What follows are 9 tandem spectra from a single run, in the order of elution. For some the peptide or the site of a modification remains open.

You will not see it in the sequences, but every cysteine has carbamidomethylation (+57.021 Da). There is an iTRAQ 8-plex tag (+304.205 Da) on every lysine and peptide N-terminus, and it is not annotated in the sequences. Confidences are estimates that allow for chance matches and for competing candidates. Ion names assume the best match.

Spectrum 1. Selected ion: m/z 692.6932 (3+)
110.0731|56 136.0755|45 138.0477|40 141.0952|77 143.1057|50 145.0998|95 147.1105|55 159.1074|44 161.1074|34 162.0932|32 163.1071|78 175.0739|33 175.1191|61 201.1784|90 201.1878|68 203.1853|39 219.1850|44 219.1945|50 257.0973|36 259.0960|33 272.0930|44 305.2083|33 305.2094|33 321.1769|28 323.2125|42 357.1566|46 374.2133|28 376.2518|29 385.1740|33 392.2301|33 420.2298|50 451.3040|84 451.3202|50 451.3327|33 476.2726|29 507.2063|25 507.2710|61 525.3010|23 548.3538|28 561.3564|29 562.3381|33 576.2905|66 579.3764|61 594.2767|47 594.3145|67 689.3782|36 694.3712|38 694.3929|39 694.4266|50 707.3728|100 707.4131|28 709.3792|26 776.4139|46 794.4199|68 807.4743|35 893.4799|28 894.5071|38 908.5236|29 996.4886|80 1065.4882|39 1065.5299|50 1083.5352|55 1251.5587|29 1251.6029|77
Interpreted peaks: 451.3202 y1+; 507.2710 b2+; 576.2905 b3-H2O+; 579.3764 y2+; 594.3145 b3+; 689.3782 b4-H2O+; 694.3929 y3+; 776.4139 b5-H2O+; 794.4199 b5+; 807.4743 y4+; 894.5071 y5+; 996.4886 b7+; 1065.4882 b8-H2O+; 1251.6029 b10-H2O+
Likeliest peptide: SDSISSDSVSIN(deam)QK, probability 0.99
Modifications: deamidation on N12
Precursor error: -12.8 ppm
Bond coverage: 9 of 13
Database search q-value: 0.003
Measured neutral mass: 2075.058 Da

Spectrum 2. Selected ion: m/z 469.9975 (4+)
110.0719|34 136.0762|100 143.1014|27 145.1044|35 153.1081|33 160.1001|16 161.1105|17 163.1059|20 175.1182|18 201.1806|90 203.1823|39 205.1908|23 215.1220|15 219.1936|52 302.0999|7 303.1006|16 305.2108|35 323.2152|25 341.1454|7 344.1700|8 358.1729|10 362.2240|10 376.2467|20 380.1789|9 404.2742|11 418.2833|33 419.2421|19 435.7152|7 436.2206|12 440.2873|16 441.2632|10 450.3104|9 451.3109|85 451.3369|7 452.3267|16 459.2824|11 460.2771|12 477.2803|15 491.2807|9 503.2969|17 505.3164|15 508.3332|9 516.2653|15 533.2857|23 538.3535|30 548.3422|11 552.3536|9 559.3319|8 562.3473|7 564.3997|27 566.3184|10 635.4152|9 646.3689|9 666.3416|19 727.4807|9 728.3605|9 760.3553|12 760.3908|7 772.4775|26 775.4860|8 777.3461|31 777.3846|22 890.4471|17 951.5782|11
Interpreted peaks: 136.0762 imm Y; 305.2108 cleaved tag; 451.3109 y1+; 516.2653 b3-NH3+; 538.3535 y2+; 760.3553 b5-NH3+; 890.4471 b6+
Likeliest peptide: NGGEDLVDAYSK isolated at M+1, probability 0.20 / N(deam)GGEDLVDAYSK, probability 0.05
Deamidation and a 13C precursor both add about 1 Da.
Measured neutral mass: 1875.961 Da (M+1 peak)

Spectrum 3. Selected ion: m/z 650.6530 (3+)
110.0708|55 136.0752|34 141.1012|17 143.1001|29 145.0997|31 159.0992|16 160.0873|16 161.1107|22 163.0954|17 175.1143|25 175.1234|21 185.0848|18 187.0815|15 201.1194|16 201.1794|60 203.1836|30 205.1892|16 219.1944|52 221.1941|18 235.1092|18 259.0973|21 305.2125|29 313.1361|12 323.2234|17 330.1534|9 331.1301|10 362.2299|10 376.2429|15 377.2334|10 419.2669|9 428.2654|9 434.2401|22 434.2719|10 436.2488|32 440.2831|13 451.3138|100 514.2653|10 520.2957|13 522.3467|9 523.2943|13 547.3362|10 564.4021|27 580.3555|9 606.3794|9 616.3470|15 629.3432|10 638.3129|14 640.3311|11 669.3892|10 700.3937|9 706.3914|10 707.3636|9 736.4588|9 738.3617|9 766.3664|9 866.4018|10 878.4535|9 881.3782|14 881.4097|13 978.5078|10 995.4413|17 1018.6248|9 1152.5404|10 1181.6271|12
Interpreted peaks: 305.2125 cleaved tag; 436.2488 b1+; 451.3138 y1+; 523.2943 b2+; 564.4021 y2+; 638.3129 b3+; 736.4588 y4+; 766.3664 b4+; 881.4097 b5+
Likeliest peptide: MSN(deam)QDFDAGDLK, probability 0.98
Modifications: deamidation on N3
Precursor error: -14.9 ppm
Bond coverage: 8 of 11
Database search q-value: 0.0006
Measured neutral mass: 1948.937 Da

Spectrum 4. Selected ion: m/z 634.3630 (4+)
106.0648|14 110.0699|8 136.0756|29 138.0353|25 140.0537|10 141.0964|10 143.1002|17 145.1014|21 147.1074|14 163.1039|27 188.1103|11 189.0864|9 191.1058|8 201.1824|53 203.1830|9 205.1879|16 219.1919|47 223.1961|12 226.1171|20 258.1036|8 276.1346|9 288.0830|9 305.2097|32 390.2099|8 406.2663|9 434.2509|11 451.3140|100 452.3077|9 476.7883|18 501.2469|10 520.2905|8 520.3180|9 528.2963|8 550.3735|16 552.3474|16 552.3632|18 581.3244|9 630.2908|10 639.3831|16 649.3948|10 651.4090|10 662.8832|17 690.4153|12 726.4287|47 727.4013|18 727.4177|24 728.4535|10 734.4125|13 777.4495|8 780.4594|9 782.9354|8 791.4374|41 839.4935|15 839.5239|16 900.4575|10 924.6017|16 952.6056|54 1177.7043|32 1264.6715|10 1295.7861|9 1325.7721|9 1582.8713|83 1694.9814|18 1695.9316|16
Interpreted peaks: 406.2663 b1+; 451.3140 y1+; 501.2469 PQFQ internal; 552.3632 y2+; 630.2908 PQFQE internal; 726.4287 y4+; 727.4177 b7++; 734.4125 y10-NH3++; 782.9354 b8-H2O++; 791.4374 y11++; 839.5239 y5+; 952.6056 y6+; 1325.7721 b6+; 1582.8713 b8+; 1695.9316 b9+
Likeliest peptide: TN(deam)KPQFQEIISSTK, probability 0.70 / TNKPQFQ(deam)EIISSTK, probability 0.10 / TNKPQFQEIISSTK isolated at M+1, probability 0.05
Measured neutral mass: 2533.423 Da

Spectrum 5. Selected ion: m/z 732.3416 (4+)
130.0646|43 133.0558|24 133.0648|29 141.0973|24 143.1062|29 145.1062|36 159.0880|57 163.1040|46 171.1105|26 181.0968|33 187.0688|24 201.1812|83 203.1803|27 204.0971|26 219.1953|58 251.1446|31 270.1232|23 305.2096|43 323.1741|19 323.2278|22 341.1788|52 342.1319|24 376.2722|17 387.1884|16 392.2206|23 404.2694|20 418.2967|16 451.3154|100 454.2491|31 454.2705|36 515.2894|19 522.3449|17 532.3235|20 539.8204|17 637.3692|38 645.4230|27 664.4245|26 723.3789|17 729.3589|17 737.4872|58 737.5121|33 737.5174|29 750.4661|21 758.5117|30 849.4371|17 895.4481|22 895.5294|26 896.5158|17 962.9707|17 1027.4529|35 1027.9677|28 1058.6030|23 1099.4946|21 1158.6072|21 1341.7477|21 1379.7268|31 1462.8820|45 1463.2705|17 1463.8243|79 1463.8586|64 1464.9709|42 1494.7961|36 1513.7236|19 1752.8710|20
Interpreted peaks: 187.0688 y2-NH3+; 204.0971 y2+; 515.2894 y5+; 539.8204 b4++; 737.5121 b1+; 962.9707 b11++; 1379.7268 b6+; 1494.7961 b7+; 1752.8710 b9+
Likeliest peptide: KPEDWDDEEDGEWTAPTIAN, probability 0.80
Measured neutral mass: 2925.337 Da

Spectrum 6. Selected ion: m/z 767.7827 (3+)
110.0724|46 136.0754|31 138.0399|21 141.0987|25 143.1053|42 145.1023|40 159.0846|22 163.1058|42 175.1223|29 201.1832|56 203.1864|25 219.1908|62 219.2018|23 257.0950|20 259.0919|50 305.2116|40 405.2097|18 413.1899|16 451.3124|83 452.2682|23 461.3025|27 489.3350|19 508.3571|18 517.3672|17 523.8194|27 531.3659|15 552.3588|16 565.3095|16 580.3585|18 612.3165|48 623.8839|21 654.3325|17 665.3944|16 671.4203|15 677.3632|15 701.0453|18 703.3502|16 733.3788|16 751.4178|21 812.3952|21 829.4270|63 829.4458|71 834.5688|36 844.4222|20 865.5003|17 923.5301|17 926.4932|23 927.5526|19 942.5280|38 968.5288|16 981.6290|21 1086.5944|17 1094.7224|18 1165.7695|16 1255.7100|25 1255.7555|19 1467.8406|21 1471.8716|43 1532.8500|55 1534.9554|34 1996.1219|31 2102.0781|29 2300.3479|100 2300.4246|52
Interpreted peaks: 175.1223 y1+; 305.2116 cleaved tag; 523.8194 b4++; 580.3585 b5++; 623.8839 b6++; 671.4203 b7-H2O++; 677.3632 y12-NH3++; 829.4458 y7+; 834.5688 b2+; 942.5280 y8+; 1255.7100 y11+
Likeliest peptide: PKPDLSILPIVEESR, probability 0.99
Modifications: only the fixed ones
Precursor error: -13.1 ppm
Bond coverage: 7 of 14
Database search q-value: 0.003
Measured neutral mass: 2300.326 Da

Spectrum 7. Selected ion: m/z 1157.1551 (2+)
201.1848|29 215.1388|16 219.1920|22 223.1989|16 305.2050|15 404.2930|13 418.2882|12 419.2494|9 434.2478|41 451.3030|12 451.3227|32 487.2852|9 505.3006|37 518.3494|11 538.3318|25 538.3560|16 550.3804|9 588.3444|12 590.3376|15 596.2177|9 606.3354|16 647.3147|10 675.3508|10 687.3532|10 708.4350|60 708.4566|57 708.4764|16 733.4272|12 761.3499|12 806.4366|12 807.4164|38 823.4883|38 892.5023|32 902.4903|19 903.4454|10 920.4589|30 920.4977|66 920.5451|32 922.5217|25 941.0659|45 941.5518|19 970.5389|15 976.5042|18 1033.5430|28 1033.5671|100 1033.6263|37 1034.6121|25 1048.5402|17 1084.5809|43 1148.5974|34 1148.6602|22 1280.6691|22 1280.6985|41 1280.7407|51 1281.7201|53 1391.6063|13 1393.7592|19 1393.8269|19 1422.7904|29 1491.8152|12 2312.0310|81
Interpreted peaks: 434.2478 b1+; 451.3227 y1+; 487.2852 b2-H2O+; 505.3006 b2+; 538.3560 y2+; 606.3354 b3+; 675.3508 b4-H2O+; 708.4566 y4+; 807.4164 b5+; 823.4883 y5+; 892.5023 a6+; 902.4903 b6-H2O+; 920.4977 b6+; 970.5389 y6+; 1033.5671 b7+; 1084.5809 y7+; 1280.6985 y9+; 1393.8269 y10+
Likeliest peptide: EATSNLLPVNFN(deam)GLSK, probability 0.90
Modifications: deamidation on N12
Precursor error: +5.1 ppm
Bond coverage: 12 of 15
Measured neutral mass: 2312.296 Da

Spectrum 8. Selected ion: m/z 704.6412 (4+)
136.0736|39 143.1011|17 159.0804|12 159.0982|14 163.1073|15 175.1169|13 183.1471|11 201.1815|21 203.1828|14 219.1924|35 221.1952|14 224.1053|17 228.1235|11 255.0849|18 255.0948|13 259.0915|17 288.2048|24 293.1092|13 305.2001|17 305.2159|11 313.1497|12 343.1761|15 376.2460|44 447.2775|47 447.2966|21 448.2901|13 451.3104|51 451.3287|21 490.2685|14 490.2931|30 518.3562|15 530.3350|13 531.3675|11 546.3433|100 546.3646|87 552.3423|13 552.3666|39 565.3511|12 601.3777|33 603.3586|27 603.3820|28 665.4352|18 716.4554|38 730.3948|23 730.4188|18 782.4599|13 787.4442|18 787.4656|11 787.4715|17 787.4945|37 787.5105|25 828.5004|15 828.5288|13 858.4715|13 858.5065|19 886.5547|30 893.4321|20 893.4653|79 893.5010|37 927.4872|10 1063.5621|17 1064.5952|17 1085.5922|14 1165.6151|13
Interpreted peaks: 136.0736 imm Y; 451.3104 y1+; 490.2931 b2+; 552.3666 y2+; 603.3820 b3+; 665.4352 y3+; 716.4554 b4+; 787.4945 b5+; 828.5004 y4+; 886.5547 b6+
Likeliest peptide: GQILAVVGGGDTATEEALYLTK isolated at M+1, probability 0.90
Modifications: only the fixed ones
Bond coverage: 9 of 21
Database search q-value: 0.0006
Measured neutral mass: 2814.536 Da (M+1 peak)

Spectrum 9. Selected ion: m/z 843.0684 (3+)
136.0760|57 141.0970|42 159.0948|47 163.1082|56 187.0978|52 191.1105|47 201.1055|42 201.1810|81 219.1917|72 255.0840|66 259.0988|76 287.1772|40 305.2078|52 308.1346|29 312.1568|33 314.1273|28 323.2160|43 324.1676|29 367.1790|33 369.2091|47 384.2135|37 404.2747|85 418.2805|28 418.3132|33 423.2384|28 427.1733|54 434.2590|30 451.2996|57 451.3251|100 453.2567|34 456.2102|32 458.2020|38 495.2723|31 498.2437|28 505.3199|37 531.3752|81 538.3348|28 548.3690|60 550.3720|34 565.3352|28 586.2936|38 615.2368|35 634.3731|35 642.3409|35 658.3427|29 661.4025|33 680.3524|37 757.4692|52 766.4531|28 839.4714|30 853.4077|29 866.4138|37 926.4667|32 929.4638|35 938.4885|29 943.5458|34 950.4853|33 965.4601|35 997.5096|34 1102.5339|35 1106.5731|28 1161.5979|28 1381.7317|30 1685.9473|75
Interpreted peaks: 451.3251 y1+; 853.4077 b5+
Likeliest peptide: GTCETGTNFTASNCNRK isolated at M+1, probability 0.30 / GTCETGTN(deam)FTASNCNRK, probability 0.15 / GTCETGTNFTASN(deam)CNRK, probability 0.05
Deamidation and a 13C precursor both add about 1 Da.
Measured neutral mass: 2526.183 Da (M+1 peak)

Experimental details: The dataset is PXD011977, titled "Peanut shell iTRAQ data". The sample under study is from Arachis hypogaea. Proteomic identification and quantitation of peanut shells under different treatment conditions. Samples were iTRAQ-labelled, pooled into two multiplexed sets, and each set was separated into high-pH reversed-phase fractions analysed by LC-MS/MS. Sample details: run type: fraction series; material: shell; extract: high-pH reversed-phase peptide fraction; itraq channels: mixed treatment conditions. Proteins were proteolysed with trypsin. Mass spectrometer used: TripleTOF 5600.